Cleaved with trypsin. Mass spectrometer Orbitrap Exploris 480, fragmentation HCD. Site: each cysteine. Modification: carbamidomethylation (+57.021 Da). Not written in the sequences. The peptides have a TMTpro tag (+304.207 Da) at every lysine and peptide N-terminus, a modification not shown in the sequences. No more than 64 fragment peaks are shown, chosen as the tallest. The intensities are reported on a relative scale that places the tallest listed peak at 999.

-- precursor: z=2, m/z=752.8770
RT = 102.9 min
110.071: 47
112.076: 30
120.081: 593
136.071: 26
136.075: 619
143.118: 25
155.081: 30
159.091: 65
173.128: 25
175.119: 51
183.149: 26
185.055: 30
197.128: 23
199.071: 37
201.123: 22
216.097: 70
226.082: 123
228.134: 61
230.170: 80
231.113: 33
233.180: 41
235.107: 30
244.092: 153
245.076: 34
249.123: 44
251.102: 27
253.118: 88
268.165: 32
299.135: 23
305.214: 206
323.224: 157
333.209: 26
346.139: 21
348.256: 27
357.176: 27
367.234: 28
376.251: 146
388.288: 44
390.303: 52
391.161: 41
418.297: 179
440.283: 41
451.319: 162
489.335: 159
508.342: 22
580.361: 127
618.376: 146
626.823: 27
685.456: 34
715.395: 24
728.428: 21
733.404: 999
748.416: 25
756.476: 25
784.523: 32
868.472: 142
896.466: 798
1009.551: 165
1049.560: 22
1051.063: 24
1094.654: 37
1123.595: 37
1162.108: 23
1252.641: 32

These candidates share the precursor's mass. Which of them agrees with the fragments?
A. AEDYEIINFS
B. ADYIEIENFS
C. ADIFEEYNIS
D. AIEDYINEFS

Candidate D. In terms of matched b and y ions, the counts are 3 for A, 5 for B, 1 for C and 9 for D.

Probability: 99%
Interpreted peaks: 733.404 = b4, 896.466 = b5, 136.075 = Imm-Y, 120.081 = Imm-F, 305.214 = intact tag, 1009.551 = b6, 489.335 = b2, 244.092 = int(NE), 618.376 = b3, 376.251 = b1, 868.472 = a5, 226.082 = int(NE-H2O), 253.118 = y2, 216.097 = int(NE-CO), 228.134 = int(IN), 391.161 = int(NEF), 1123.595 = b7, 245.076 = int(ED), 1252.641 = b8, 235.107 = y2-H2O, 348.256 = a1, 357.176 = int(INE), 715.395 = b4-H2O